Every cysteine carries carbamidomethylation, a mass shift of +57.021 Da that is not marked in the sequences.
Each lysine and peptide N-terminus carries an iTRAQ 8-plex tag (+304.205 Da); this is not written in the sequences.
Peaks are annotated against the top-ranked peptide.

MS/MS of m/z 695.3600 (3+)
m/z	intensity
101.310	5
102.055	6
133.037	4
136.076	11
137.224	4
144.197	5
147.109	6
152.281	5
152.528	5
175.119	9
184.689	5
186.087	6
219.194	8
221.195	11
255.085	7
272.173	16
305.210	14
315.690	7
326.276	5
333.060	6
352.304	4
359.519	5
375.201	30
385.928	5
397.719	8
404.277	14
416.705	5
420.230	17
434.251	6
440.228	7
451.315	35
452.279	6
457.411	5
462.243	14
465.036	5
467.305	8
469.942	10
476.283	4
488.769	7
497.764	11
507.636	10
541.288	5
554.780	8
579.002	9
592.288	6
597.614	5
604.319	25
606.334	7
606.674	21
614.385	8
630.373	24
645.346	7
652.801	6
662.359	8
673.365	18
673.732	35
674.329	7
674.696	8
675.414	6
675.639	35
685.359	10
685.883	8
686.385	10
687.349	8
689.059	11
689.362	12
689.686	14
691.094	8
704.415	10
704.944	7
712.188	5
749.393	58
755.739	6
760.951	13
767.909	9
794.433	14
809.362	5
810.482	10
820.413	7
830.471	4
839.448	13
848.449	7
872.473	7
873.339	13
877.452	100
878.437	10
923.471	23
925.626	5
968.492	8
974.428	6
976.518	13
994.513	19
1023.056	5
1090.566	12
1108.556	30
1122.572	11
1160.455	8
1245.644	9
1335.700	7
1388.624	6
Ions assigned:
175.119 → y1 +R
749.393 → y6
375.201 → y6 2+
877.452 → y8 +GA
976.518 → y9 +V
488.769 → y9 2+
1090.566 → y10 +N
434.251 → b1 +E
794.433 → b4 +FNV
923.471 → b5 +E
994.513 → b6 +A
1108.556 → b7 +N
689.362 → precursor-H2O 3+
689.686 → precursor-NH3 3+
102.055 → E immonium
136.076 → Y immonium
305.210 → cleaved tag
Proposed peptides:
  EFNVEANVGAPQVSYR [99%]
PTMs: only the fixed ones
Elemental formula: C85[13C]7H142N25[15N]O29
Calculated monoisotopic mass: 2083.0641 Da
Error: -2.9 ppm
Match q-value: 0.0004
From protein: Elongation factor G, mitochondrial (PHATRDRAFT_11189, B7FVU7)
Species: Phaeodactylum tricornutum
Precursor neutral mass: 2083.058 Da

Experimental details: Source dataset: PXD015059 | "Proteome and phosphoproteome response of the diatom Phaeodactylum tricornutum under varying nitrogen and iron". Taxonomy: Phaeodactylum tricornutum. Sample details: material: cells. Proteolysis: trypsin. Acquisition instrument: LTQ Orbitrap Velos.